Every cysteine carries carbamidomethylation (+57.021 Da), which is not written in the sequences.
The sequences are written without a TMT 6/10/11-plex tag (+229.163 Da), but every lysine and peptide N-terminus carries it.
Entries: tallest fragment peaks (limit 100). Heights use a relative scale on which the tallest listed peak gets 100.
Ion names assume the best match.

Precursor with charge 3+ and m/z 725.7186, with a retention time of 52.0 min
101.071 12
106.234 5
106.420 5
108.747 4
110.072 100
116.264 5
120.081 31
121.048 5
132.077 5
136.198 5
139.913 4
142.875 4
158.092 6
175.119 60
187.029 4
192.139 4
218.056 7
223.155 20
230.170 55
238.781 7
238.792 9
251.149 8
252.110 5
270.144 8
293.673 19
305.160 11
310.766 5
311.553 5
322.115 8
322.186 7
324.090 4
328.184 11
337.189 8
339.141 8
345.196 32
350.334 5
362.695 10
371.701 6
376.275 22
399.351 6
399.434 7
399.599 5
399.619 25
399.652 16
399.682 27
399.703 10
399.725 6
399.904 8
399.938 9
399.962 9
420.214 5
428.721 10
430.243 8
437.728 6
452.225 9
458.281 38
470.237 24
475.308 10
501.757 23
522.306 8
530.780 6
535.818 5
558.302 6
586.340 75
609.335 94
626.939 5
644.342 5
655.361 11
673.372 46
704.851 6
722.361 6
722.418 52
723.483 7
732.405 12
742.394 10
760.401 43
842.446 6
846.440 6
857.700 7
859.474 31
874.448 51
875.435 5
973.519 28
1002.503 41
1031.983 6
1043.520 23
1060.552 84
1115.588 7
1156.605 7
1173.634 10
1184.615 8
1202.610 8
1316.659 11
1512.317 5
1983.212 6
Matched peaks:
175.119 y1+ +R
322.186 y2+ +F
522.306 y4+ +SL
609.335 y5+ +S
722.418 y6+ +I
859.474 y7+ +H
430.243 y7++
973.519 y8+ +N
1060.552 y9+ +S
530.780 y9++
1173.634 y10+ +L
345.196 b1+ +D
458.281 b2+ +L
586.340 b3+ +Q
673.372 b4+ +S
760.401 b5+ +S
874.448 b6+ +N
1002.503 b7+ +Q
1115.588 b8+ +L
1202.610 b9+ +S
1316.659 b10+ +N
158.092 y1-NH3+
305.160 y2-NH3+
842.446 y7-NH3+
1043.520 y9-NH3+
1156.605 y10-NH3+
655.361 b4-H2O+
742.394 b5-H2O+
1184.615 b9-H2O+
732.405 a5+
223.155 int HI-CO
251.149 int HI
252.110 int NH
339.141 int SNH
452.225 int LSNH
101.071 immonium Q
110.072 immonium H
120.081 immonium F
230.170 intact tag
Hits:
1) DLQSSNQLSNHISSLFR (prob. 99%)
Precursor mass error: +2.6 ppm; Backbone bonds with an ion: 15 of 16; Protein's organism: Rattus norvegicus

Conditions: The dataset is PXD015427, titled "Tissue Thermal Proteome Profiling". Sample organism: Rattus norvegicus. Proteins were digested with trypsin. Run on Q Exactive, fragmented with HCD.